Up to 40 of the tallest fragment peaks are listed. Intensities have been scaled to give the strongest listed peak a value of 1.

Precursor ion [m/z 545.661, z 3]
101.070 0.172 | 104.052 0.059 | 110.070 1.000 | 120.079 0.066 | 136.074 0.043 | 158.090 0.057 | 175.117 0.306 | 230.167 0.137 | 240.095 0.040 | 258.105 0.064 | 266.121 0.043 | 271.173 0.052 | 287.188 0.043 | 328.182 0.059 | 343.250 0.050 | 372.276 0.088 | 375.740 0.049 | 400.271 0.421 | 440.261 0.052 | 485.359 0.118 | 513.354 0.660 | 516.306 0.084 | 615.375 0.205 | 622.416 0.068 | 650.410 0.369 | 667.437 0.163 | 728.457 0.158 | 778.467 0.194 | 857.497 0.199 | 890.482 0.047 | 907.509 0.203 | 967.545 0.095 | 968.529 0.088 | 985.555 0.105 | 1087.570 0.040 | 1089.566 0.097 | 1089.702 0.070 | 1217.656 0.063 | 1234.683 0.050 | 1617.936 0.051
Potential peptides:
* (+229.16)-GLIHQEIVDLIR - confident, 99%
Molecular formula: C71[13C]4H128N19[15N]O20
Bond coverage: 10 of 11
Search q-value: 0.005
Source protein: protein-tyrosine-phosphatase (NEMVEDRAFT_v1g182236, A7RUW8)
Protein positions: 517-528
Ions assigned:
mz,ion
101.070,Q immonium
110.070,H immonium
158.090,y1-NH3
175.117,y1
230.167,tag ion
240.095,int. QE-H2O
258.105,int. QE
266.121,int. HQ
271.173,y2-NH3
287.188,b1
328.182,int. IVD
372.276,a2
400.271,b2
485.359,a3
513.354,b3
516.306,y4
615.375,y5
622.416,a4
650.410,b4
728.457,y6
778.467,b5
857.497,y7
890.482,b6-NH3
907.509,b6
967.545,y8-H2O
968.529,y8-NH3
985.555,y8
1217.656,b9-NH3
1234.683,b9

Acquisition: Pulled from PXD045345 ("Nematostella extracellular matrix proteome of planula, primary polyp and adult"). The sample derives from Nematostella vectensis. Recorded for this sample: material: decellularized mesoglea (extracellular matrix). The protease used was trypsin. Mass spectrometer used: Q Exactive.